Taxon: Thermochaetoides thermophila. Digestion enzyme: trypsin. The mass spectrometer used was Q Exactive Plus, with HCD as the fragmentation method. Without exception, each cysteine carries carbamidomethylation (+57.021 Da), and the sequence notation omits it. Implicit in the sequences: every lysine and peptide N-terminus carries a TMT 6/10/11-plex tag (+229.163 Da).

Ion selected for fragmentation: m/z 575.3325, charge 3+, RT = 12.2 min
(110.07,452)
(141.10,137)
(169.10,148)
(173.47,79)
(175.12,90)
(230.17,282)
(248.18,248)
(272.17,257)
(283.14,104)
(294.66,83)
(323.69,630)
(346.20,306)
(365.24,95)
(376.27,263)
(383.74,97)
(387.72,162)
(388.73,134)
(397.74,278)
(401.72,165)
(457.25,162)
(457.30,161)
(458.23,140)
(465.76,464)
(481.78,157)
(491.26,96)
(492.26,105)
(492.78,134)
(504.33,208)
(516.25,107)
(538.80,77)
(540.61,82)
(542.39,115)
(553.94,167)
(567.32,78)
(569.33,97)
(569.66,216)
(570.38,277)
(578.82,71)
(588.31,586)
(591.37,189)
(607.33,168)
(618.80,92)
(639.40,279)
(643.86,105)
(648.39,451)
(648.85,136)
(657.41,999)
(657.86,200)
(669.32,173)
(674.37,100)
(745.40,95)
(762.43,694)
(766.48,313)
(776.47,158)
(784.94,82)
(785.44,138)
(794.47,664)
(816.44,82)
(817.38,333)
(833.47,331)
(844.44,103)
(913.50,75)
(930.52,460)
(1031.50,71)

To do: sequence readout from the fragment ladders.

Neutral precursor mass: 1722.976 Da, from m/z 575.3325 at charge 3+.

Start at 19.018 (water plus a proton) and follow the y series from the C-terminus:
y1 376.27: +357.25 = K(+229.16)
y2 504.33: +128.06 = Q
y3 591.37: +87.04 = S
y4 648.39: +57.02 = G
y5 762.43: +114.04 = N
y6 833.47: +71.04 = A
y7 930.52: +97.05 = P
From the last y ion up to MH+: 793.46 = a gap that this step does not resolve

b ladder from the N-terminus, baseline proton = 1.007:
b2 457.30: +456.29 = a mass that would fit A + R, or L/I + N, or Q + V, after taking off the terminal +229.16
b3 570.38: +113.08 = L/I
b4 657.41: +87.03 = S
b5 794.47: +137.06 = H

So far the sequence reads [456.29 Da]LSHPANGSQK, with masses in place of the unread parts. Read L as L or I.

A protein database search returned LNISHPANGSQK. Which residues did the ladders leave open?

456.29 Da is [TMT6plex]-LN, whose residues add up to 456.290.
Peptide mass: 1722.978 Da (calculated).

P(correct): 0.99
Ion assignments: 376.27 y1, 504.33 y2, 591.37 y3, 648.39 y4, 762.43 y5, 833.47 y6, 930.52 y7, 465.76 y7^2, 457.30 b2, 570.38 b3, 657.41 b4, 794.47 b5, 397.74 b5^2, 481.78 b7^2, 538.80 b8^2, 567.32 b9^2, 745.40 y5-17, 816.44 y6-17, 913.50 y7-17, 457.25 y7-17^2, 639.40 b4-18, 776.47 b5-18, 388.73 b5-18^2, 542.39 a3, 766.48 a5, 569.33 prec-18^3, 569.66 prec-17^3, 141.10 PA-28 internal, 169.10 PA internal, 283.14 PAN internal, 110.07 imm. H, 230.17 whole tag